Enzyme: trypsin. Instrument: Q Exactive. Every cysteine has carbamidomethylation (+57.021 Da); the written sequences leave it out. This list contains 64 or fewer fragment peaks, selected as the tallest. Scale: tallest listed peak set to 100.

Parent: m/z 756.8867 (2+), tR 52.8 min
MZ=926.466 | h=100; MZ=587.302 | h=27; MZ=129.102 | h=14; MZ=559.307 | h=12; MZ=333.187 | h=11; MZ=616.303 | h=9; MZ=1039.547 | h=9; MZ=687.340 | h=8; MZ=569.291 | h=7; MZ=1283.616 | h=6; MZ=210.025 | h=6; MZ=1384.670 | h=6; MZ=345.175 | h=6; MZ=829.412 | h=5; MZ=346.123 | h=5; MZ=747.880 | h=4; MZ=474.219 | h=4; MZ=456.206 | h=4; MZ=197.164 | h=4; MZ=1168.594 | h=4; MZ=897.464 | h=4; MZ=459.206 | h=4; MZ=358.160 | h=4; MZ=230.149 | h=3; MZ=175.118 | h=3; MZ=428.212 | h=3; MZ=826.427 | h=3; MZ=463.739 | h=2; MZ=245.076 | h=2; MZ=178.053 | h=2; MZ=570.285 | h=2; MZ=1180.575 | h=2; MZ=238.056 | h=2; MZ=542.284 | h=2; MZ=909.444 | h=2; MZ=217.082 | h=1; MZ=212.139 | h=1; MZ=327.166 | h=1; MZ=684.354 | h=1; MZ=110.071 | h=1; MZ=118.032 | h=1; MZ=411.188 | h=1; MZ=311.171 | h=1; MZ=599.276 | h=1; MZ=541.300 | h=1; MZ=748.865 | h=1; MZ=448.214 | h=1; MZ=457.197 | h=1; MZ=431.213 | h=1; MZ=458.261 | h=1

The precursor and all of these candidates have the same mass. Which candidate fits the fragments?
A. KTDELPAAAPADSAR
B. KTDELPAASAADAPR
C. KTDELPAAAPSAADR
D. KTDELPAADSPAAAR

A, namely KTDELPAAAPADSAR. Matched b and y ions per candidate: 20 for A, 15 for B, 17 for C and 15 for D.

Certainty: 99%
What each peak is:
mz,ion
926.466,y10
587.302,b5
559.307,a5
333.187,y3
616.303,y6
1039.547,y11
687.340,y7
569.291,b5-H2O
1283.616,y13
1384.670,y14
345.175,b3
829.412,y9
346.123,internal-TDE
747.880,parent-H2O(2+)
474.219,b4
456.206,b4-H2O
1168.594,y12
897.464,b9
459.206,internal-TDEL
358.160,internal-DEL
230.149,b2
175.118,y1
826.427,b8
463.739,y10(2+)
245.076,internal-DE
1180.575,b12
909.444,y10-NH3
217.082,internal-TD
212.139,b2-H2O
327.166,b3-H2O
684.354,b6
311.171,internal-PAAA
599.276,y6-NH3
448.214,y4